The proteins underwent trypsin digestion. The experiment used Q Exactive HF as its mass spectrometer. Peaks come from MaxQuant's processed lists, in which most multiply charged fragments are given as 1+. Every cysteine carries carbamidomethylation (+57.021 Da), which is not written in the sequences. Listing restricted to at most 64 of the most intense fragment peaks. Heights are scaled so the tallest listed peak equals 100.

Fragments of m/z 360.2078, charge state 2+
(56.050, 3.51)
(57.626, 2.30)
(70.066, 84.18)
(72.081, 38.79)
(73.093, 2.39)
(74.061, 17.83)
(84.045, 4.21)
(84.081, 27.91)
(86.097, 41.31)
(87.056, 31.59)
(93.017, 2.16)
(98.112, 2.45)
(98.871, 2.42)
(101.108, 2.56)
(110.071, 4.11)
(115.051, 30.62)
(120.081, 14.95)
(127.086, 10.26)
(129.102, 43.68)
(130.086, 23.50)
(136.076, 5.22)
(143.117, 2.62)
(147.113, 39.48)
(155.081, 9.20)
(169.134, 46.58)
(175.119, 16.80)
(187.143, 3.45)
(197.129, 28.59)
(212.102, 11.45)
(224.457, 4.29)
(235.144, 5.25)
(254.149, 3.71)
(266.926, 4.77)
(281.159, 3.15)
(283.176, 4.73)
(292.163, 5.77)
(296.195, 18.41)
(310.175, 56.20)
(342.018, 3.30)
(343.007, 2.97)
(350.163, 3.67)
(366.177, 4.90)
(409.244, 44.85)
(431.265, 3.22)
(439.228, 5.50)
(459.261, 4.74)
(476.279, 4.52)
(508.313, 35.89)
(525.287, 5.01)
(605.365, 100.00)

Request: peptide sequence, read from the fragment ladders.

The neutral mass is 718.401 Da for the 2+ precursor at m/z 360.2078.

The y ions, taken from the C-terminus, build up from water plus a proton (19.018):
y1 147.113: +128.095 = K
y2 310.175: +163.062 = Y
y3 409.244: +99.069 = V
y4 508.313: +99.069 = V
y5 605.365: +97.052 = P
MH+ exceeds the last y ion by 114.04, corresponding to a mass that would fit N, or G + G

Beginning at a proton (1.007), read the b ions from the N-terminus:
b? 115.051: +114.044 = a mass that would fit N, or G + G
b? 212.102: +97.051 = P

That gives [114.044]PVVYK; these steps do not settle the rest.

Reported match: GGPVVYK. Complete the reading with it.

GG accounts for the 114.044 gap (calc. 114.043).
The whole peptide comes to 718.401 Da, against 718.401 measured.

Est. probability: 0.98
What each peak is:
y5: 605.365
P immonium: 70.066
y2: 310.175
internal PV-28: 169.134
y3: 409.244
y1-18: 129.102
y1: 147.113
V immonium: 72.081
y4: 508.313
a2: 87.056
b2: 115.051
internal PV: 197.129
K-17 immonium: 84.081
y1-17: 130.086
internal PVV: 296.195
b3: 212.102
internal GP-28: 127.086
internal GP: 155.081
y2-18: 292.163
Y immonium: 136.076
internal PVVY: 459.261
internal GPV: 254.149
K immonium: 101.108